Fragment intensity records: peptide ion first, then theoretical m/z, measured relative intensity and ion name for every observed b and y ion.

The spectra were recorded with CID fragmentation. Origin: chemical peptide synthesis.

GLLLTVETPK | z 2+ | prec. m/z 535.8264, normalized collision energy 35
171.113 6 b2
244.166 12 y2
284.197 39 b3
337.690 2 y6²⁺
345.213 59 y3
394.232 5 y7²⁺
397.281 33 b4
450.774 40 y8²⁺
474.256 40 y4
498.329 35 b5
507.316 40 y9²⁺
573.324 38 y5
597.397 18 b6
674.372 100 y6
726.440 47 b7
787.456 61 y7
827.487 18 b8
900.540 20 y8
924.540 3 b9

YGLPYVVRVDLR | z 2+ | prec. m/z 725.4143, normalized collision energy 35
221.092 1 b2
288.203 45 y2
403.230 2 y3
431.229 1 b4
474.769 1 b8²⁺
502.298 3 y4
524.303 1 b9²⁺
558.830 21 y9²⁺
581.816 1 b10²⁺
594.292 8 b5
615.372 5 y10²⁺
638.358 1 b11²⁺
643.883 3 y11²⁺
658.399 2 y5
693.361 12 b6
757.468 1 y6
856.536 2 y7
948.530 3 b8
1019.600 2 y8
1047.599 2 b9
1116.652 4 y9
1162.625 100 b10
1275.710 9 b11

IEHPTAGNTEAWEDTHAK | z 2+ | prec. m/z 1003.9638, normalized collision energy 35
355.209 2 y3
380.193 30 b3
456.257 19 y4
571.283 9 y5
578.293 3 b5
649.330 9 b6
700.326 10 y6
706.352 5 b7
715.321 1 y13²⁺
765.845 4 y14²⁺
814.371 63 y15²⁺
820.395 6 b8
882.900 100 y16²⁺
886.405 19 y7
895.392 19 b16²⁺
921.442 4 b9
930.911 40 b17²⁺
947.422 4 y17²⁺
957.442 19 y8
1050.485 12 b10
1086.485 7 y9
1121.522 11 b11
1187.533 8 y10
1301.576 8 y11
1307.601 10 b12
1358.597 31 y12
1429.634 14 y13
1436.644 10 b13
1530.682 17 y14
1551.671 26 b14
1627.735 87 y15
1652.719 3 b15
1789.778 1 b16

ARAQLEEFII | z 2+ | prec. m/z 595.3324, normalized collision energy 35
245.186 3 y2
392.254 1 y3
473.243 21 b8²⁺
521.297 10 y4
529.785 100 b9²⁺
540.325 1 b5
669.368 2 b6
798.410 4 b7
945.479 15 b8
1058.563 5 b9